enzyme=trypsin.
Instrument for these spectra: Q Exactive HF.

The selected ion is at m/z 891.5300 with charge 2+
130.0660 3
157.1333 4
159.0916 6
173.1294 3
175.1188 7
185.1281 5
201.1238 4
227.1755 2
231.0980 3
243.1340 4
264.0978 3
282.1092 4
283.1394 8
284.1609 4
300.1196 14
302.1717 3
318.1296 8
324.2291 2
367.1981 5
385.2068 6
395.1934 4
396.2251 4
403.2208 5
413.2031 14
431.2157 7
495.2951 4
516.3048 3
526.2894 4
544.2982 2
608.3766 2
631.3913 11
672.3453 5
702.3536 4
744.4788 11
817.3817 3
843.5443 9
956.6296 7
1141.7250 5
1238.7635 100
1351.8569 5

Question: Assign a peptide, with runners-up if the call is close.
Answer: ETSLLPGQLVLPLFVR, confident

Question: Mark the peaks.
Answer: 173.1294: internal SL-CO | 175.1188: y1 | 201.1238: internal SL | 227.1755: internal LL | 231.0980: b2 | 283.1394: internal PGQ | 284.1609: internal TSL-H2O | 300.1196: b3-H2O | 302.1717: internal TSL | 318.1296: b3 | 324.2291: internal LLP | 396.2251: internal LPGQ | 403.2208: a4 | 413.2031: b4-H2O | 431.2157: b4 | 495.2951: internal PGQLV | 516.3048: a5 | 526.2894: b5-H2O | 544.2982: b5 | 608.3766: internal PGQLVL | 631.3913: y5 | 744.4788: y6 | 843.5443: y7 | 956.6296: y8 | 1238.7635: y11 | 1351.8569: y12

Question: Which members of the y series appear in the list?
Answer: y1, y5, y6, y7, y8, y11 and y12.

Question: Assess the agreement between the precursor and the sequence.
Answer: Calculated m/z: 891.5298; error: +0.2 ppm.